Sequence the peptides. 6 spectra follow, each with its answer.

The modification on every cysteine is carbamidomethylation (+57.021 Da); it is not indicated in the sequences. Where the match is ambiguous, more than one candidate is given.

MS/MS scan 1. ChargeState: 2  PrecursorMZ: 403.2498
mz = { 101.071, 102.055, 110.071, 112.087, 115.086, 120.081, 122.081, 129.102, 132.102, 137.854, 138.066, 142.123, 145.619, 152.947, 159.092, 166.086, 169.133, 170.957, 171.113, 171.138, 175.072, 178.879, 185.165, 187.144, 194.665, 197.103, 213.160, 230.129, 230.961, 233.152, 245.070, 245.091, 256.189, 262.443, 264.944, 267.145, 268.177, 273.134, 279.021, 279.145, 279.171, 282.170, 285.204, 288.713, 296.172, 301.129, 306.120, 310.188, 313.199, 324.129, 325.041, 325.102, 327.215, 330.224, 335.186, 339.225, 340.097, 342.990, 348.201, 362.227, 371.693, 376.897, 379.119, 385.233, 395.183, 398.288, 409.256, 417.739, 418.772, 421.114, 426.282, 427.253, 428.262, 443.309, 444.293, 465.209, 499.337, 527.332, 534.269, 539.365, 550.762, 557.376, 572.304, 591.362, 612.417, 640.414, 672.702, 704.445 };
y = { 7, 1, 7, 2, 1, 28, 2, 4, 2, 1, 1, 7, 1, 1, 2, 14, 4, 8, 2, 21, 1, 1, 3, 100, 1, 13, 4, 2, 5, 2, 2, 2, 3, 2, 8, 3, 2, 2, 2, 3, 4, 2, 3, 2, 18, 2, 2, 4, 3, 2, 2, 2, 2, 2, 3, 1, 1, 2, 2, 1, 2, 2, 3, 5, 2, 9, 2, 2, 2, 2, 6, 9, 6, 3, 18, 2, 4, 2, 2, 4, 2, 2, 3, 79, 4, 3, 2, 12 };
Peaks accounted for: 166.086 -> y1 +F | 279.171 -> y2 +L | 591.362 -> y5 +GRV | 704.445 -> y6 +I | 428.262 -> b4 | 527.332 -> b5 +V | 640.414 -> b6 +L | 187.144 -> a2 | 499.337 -> a5 | 612.417 -> a6 | 171.113 -> internal IG | 185.165 -> internal VL-CO | 213.160 -> internal VL | 313.199 -> internal GRV | 327.215 -> internal IGR | 426.282 -> internal IGRV | 112.087 -> immonium R-NH3 | 120.081 -> immonium F
Leading candidate: TIGRVLF
Confidence in the match: confident, 98%

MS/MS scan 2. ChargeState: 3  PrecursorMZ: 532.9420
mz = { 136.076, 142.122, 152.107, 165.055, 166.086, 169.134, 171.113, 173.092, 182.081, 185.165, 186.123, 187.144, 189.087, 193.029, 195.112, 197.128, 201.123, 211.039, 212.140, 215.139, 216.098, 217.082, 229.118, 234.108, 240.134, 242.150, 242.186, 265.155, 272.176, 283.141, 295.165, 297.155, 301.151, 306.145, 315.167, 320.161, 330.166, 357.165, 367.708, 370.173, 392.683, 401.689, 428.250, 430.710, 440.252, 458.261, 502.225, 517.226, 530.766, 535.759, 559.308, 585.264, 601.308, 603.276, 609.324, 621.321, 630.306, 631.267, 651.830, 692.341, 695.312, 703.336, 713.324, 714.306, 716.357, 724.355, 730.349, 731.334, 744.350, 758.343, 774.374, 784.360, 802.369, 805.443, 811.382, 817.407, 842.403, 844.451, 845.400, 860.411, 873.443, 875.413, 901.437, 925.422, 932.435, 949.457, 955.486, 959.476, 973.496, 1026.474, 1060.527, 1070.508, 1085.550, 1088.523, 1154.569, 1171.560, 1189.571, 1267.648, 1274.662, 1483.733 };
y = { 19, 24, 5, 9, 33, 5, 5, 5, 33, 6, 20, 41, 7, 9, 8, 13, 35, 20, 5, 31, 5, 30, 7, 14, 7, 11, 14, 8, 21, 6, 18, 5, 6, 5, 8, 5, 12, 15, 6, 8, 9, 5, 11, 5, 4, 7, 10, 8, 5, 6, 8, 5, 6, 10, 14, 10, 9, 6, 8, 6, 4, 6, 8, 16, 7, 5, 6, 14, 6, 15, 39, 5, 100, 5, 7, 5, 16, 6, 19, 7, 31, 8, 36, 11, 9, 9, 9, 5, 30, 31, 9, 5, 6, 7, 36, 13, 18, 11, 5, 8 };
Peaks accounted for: 182.081 -> y1 +Y | 295.165 -> y2 +L | 609.324 -> y5 +GKE | 724.355 -> y6 +D | 811.382 -> y7 +S | 925.422 -> y8 +N | 1026.474 -> y9 +T | 1154.569 -> y10 +K | 1267.648 -> y11 +I | 1483.733 -> y13 +TD | 215.139 -> b2 +IT | 330.166 -> b3 +D | 651.830 -> b12++ | 197.128 -> b2-H2O | 187.144 -> a2 | 297.155 -> internal GKE-H2O | 301.151 -> internal DGK | 315.167 -> internal GKE | 428.250 -> internal GKEL | 458.261 -> internal TDIK | 136.076 -> immonium Y
Leading candidate: ITDIKTNSDGKELY
Confidence in the match: confident, 99%

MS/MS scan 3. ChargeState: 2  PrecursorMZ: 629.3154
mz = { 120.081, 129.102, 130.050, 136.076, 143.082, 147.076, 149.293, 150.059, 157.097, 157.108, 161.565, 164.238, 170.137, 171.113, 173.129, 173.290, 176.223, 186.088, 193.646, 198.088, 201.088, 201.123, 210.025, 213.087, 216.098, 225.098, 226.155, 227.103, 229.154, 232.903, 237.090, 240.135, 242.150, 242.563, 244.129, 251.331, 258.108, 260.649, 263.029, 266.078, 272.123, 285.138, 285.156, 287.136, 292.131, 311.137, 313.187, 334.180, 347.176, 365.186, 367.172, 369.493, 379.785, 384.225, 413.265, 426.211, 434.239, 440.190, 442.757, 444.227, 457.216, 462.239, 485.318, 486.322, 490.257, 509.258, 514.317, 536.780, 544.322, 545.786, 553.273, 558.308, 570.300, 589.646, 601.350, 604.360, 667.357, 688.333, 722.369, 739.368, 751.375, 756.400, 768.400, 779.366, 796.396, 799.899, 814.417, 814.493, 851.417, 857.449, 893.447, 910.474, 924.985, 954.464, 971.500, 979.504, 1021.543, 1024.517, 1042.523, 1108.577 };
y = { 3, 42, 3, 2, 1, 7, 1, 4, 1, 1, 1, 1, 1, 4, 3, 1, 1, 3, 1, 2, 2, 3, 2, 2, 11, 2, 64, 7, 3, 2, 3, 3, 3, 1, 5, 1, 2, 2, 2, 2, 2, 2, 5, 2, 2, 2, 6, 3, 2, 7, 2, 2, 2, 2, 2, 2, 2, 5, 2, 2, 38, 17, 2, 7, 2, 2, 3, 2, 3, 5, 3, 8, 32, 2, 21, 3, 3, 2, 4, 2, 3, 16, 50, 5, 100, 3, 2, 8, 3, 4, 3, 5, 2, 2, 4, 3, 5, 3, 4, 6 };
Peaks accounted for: 150.059 -> y1 +M | 237.090 -> y2 +S | 365.186 -> y3 +K | 462.239 -> y4 +P | 688.333 -> y6 +PE | 457.216 -> b4 | 570.300 -> b5 +L | 667.357 -> b6 +P | 334.180 -> b6++ | 796.396 -> b7 +E | 893.447 -> b8 +P | 1021.543 -> b9 +K | 1108.577 -> b10 +S | 347.176 -> y3-H2O | 444.227 -> y4-H2O | 287.136 -> y5-H2O++ | 440.190 -> b4-NH3 | 553.273 -> b5-NH3 | 779.366 -> b7-NH3 | 545.786 -> b10-H2O++ | 768.400 -> a7 | 313.187 -> internal PKS
Leading candidate: RGQDLPEPKSM
Confidence in the match: confident, 99%

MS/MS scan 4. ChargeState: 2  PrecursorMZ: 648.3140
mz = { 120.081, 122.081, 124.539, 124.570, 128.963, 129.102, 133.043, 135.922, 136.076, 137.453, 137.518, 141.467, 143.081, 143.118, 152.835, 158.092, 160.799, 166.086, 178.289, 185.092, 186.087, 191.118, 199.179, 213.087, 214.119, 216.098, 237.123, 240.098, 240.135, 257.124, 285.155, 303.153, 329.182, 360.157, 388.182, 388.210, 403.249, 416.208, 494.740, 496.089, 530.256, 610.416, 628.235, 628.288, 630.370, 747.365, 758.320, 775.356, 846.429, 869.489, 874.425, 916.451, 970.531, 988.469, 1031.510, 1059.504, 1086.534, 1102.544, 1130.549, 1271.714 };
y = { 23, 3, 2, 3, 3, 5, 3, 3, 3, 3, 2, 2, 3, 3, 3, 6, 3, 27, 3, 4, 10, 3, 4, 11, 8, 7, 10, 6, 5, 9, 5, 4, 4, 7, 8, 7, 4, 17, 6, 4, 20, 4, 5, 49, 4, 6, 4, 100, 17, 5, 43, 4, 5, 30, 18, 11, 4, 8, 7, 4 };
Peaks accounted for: 166.086 -> y1 +F | 237.123 -> y2 +A | 416.208 -> b3 +RCV | 628.288 -> b5 +PD | 775.356 -> b6 +F | 388.182 -> b6++ | 874.425 -> b7 +V | 988.469 -> b8 +N | 494.740 -> b8++ | 1059.504 -> b9 +A | 530.256 -> b9++ | 1130.549 -> b10 +A | 388.210 -> a3 | 747.365 -> a6 | 846.429 -> a7 | 1031.510 -> a9 | 1102.544 -> a10 | 143.081 -> internal AA | 158.092 -> internal NA-CO | 185.092 -> internal PD-CO | 186.087 -> internal NA | 213.087 -> internal PD | 214.119 -> internal VN | 257.124 -> internal NAA | 285.155 -> internal VNA | 360.157 -> internal PDF | 120.081 -> immonium F | 133.043 -> immonium C(cam)
Leading candidate: RCVPDFVNAAF
Confidence in the match: confident, 99%

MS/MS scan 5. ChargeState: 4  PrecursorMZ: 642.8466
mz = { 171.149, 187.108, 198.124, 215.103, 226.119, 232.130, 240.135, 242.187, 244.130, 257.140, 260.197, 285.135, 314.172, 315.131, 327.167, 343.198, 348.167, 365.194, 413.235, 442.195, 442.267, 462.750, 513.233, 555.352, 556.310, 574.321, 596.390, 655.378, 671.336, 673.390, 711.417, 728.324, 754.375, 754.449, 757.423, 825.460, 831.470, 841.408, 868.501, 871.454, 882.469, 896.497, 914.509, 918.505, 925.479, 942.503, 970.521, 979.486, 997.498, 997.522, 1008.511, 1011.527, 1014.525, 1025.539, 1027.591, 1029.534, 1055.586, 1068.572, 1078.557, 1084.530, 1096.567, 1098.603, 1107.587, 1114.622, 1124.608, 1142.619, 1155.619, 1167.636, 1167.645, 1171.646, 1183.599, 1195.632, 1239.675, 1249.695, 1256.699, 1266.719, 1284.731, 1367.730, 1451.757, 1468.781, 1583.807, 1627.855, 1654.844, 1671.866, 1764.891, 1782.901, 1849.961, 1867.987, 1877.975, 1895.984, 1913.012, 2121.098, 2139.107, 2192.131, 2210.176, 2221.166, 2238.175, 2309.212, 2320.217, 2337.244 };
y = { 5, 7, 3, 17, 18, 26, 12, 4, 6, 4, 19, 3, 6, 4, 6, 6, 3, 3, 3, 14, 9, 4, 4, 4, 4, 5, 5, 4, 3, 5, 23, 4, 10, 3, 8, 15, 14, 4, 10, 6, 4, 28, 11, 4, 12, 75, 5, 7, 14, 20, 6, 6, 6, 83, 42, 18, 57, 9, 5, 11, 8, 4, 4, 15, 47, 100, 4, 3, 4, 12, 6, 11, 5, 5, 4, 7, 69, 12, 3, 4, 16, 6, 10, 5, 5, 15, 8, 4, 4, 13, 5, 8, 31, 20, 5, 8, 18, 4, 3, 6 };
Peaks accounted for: 232.130 -> y2 +VN | 673.390 -> y6 | 757.423 -> b6 | 942.503 -> b8 +GQ | 1055.586 -> b9 +I | 1142.619 -> b10 +S | 1239.675 -> b11 +P | 1367.730 -> b12 +Q | 1468.781 -> b13 +T | 1583.807 -> b14 +D | 1654.844 -> b15 +A | 1782.901 -> b16 +Q | 1895.984 -> b17 +L | 2139.107 -> b19 +KD | 2238.175 -> b20 +V | 2337.244 -> b21 +V | 215.103 -> y2-NH3 | 314.172 -> y3-NH3 | 655.378 -> y6-H2O | 925.479 -> b8-NH3 | 462.750 -> b8-H2O++ | 1124.608 -> b10-H2O | 1451.757 -> b13-NH3 | 1764.891 -> b16-H2O | 1877.975 -> b17-H2O | 2121.098 -> b19-H2O | 2221.166 -> b20-NH3 | 2320.217 -> b21-NH3 | 914.509 -> a8 | 1027.591 -> a9 | 1114.622 -> a10 | 1867.987 -> a17 | 2210.176 -> a20 | 198.124 -> internal PQ-CO | 226.119 -> internal PQ | 242.187 -> internal LK | 244.130 -> internal KD | 315.131 -> internal EGQ | 327.167 -> internal PQT | 343.198 -> internal KDV | 442.195 -> internal PQTD | 442.267 -> internal KDVV | 513.233 -> internal PQTDA
Leading candidate: KTIREEGQISPQTDAQLKDVVVN
Confidence in the match: confident, 99%

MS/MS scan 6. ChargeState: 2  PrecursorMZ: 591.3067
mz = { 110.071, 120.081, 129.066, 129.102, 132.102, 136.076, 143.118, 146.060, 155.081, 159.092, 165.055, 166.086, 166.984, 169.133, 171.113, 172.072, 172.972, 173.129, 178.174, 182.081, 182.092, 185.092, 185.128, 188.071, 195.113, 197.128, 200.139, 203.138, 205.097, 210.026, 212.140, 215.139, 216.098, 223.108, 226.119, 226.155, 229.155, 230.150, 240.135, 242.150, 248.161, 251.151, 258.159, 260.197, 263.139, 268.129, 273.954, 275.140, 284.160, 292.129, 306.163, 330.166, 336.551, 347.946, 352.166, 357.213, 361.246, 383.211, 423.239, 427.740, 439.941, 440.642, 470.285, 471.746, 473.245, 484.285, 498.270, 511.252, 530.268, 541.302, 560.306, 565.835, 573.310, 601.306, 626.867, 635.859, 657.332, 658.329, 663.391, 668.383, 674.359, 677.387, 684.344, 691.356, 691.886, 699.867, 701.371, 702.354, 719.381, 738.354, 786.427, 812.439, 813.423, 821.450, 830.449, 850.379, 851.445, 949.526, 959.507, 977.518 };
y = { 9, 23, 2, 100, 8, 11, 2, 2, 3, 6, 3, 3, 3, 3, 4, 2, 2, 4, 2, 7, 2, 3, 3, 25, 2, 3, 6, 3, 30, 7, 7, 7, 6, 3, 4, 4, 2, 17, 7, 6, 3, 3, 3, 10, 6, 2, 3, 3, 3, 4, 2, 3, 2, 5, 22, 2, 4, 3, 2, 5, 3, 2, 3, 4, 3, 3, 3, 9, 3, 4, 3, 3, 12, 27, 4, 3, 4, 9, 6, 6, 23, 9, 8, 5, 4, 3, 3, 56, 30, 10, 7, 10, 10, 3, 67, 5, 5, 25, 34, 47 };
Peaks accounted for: 205.097 -> y1 +W | 352.166 -> y2 +F | 473.245 -> b4 | 530.268 -> b5 +G | 601.306 -> b6 +A | 702.354 -> b7 +T | 830.449 -> b8 +K | 977.518 -> b9 +F | 691.356 -> y6-H2O | 684.344 -> b7-H2O | 812.439 -> b8-H2O | 813.423 -> b8-NH3 | 959.507 -> b9-H2O | 573.310 -> a6 | 674.359 -> a7 | 949.526 -> a9 | 120.081 -> immonium F | 159.092 -> immonium W
Leading candidate: RSQTGATKFW
Confidence in the match: confident, 99%

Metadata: The biological material was derived from Caenorhabditis elegans. Proteins were subjected to digestion with chymotrypsin.